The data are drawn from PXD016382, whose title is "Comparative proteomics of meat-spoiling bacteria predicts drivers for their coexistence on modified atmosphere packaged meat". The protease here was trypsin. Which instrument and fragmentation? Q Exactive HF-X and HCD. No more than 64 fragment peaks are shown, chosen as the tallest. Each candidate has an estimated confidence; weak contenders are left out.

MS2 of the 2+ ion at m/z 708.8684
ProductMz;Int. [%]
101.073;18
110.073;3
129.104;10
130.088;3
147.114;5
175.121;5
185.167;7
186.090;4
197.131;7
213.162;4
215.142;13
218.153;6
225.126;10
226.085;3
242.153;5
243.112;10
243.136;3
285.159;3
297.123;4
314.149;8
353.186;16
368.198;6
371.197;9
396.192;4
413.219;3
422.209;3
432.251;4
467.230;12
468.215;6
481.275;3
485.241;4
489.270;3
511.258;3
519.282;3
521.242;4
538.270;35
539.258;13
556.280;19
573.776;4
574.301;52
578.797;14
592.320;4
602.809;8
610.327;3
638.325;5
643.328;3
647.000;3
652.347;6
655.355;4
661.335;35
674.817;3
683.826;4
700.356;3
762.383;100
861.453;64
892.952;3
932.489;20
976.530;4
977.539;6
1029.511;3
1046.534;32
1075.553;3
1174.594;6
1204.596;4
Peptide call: ELQNAVTSPGGSTR (very strong)
PTMs: none
Chemical formula: C57H97N19O23
Calculated mass: 1415.7005 Da
Precursor mass error: +15.4 ppm
Explained intensity: 79%
Backbone bonds with an ion: 8 of 13
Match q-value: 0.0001
Measured neutral mass: 1415.722 Da
Residues the ladder does not order: E1-L2, P9-T13
Marked peaks:
Q immonium	101.073
y1	175.121
internal NA	186.090
a2	215.142
b2-H2O	225.126
internal LQ	242.153
internal QN	243.112
b2	243.136
internal NAV	285.159
internal QNA	314.149
b3-H2O	353.186
b3	371.197
internal QNAV	413.219
b4-H2O	467.230
b4-NH3	468.215
b4	485.241
b5-H2O	538.270
b5-NH3	539.258
b5	556.280
y6	574.301
y12-H2O++	578.797
b6-NH3	638.325
y7-H2O	643.328
b6	655.355
y7	661.335
parent-NH3++	700.356
y8	762.383
y9	861.453
y10	932.489
y11-NH3	1029.511
y11	1046.534
y12	1174.594